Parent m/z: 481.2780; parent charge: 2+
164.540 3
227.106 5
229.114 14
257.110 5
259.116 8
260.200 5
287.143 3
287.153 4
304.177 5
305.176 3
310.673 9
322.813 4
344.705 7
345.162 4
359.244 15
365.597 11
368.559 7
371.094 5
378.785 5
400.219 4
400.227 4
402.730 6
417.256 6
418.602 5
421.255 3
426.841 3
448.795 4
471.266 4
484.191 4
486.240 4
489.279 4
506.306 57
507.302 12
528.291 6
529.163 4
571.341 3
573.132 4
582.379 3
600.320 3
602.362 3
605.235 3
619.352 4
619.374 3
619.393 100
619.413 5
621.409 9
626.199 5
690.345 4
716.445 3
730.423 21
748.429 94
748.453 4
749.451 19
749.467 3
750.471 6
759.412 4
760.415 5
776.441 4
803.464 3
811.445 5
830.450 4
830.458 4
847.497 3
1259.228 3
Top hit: GGVELFRAL (confidence 99%)
Chemical formula: C44H72N12O12
Monoisotopic mass: 960.5393 Da
Intensity explained: 54%
Measured neutral mass: 960.541 Da
Fragment matches: y3 +RAL = 359.244, y4 +F = 506.306, y5 +L = 619.393, y6 +E = 748.429, y7 +V = 847.497, b7 = 759.412, b8 +A = 830.450, y4-NH3 = 489.279, y5-NH3 = 602.362, y6-H2O = 730.423, int(FR) = 304.177, int(LFR) = 417.256

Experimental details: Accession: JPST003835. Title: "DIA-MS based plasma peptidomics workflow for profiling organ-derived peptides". organism=Mus musculus. Conditions of this sample: material: plasma; extract: endogenous peptide extract. Measurement was carried out with no protease digestion. Mass spectrometer used: timsTOF HT.